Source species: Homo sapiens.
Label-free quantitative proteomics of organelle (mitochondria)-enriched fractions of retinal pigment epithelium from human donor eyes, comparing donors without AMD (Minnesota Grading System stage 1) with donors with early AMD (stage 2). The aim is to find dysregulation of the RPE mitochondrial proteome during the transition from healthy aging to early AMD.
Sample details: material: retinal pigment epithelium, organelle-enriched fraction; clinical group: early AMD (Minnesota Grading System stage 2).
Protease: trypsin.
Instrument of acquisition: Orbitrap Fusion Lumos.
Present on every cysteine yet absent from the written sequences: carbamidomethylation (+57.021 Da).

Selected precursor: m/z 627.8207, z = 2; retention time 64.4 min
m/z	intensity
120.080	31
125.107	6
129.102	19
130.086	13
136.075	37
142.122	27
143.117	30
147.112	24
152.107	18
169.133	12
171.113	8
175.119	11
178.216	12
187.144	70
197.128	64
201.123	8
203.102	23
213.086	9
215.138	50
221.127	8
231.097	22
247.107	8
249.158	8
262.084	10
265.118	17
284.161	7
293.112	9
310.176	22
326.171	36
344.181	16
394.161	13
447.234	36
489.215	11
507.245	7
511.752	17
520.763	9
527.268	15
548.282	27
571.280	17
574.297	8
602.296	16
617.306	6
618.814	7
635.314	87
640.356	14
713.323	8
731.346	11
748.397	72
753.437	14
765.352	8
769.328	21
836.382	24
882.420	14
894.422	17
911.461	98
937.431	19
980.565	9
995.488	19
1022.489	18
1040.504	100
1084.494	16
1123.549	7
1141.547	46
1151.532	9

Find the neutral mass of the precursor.
Evaluating 2 × (m/z − 1.00728) gives 1253.627 Da.

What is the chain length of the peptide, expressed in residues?
10 residues in total.

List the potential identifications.
LTEYLSTHYK
Probability correct: 99%
Next best: n/a

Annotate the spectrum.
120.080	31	unknown
125.107	6	unknown
129.102	19	y1-H2O
130.086	13	y1-NH3
136.075	37	imm Y
142.122	27	unknown
143.117	30	unknown
147.112	24	y1
152.107	18	unknown
169.133	12	unknown
171.113	8	unknown
175.119	11	unknown
178.216	12	unknown
187.144	70	a2
197.128	64	b2-H2O
201.123	8	int(LS)
203.102	23	int(TE-CO)
213.086	9	int(TE-H2O)
215.138	50	b2
221.127	8	unknown
231.097	22	int(TE)
247.107	8	unknown
249.158	8	unknown
262.084	10	unknown
265.118	17	int(EY-CO)
284.161	7	unknown
293.112	9	int(EY)
310.176	22	y2
326.171	36	b3-H2O
344.181	16	b3
394.161	13	int(TEY)
447.234	36	y3
489.215	11	unknown
507.245	7	b4
511.752	17	y8-H2O++
520.763	9	unknown
527.268	15	unknown
548.282	27	y4
571.280	17	y9++
574.297	8	unknown
602.296	16	unknown
617.306	6	y5-H2O
618.814	7	parent-H2O++
635.314	87	y5
640.356	14	unknown
713.323	8	unknown
731.346	11	unknown
748.397	72	y6
753.437	14	unknown
765.352	8	unknown
769.328	21	unknown
836.382	24	unknown
882.420	14	unknown
894.422	17	unknown
911.461	98	y7
937.431	19	unknown
980.565	9	unknown
995.488	19	unknown
1022.489	18	y8-H2O
1040.504	100	y8
1084.494	16	unknown
1123.549	7	y9-H2O
1141.547	46	y9
1151.532	9	unknown

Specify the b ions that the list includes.
b2, b3 and b4.

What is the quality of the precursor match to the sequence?
Calculated m/z: 627.8219; error: -1.9 ppm.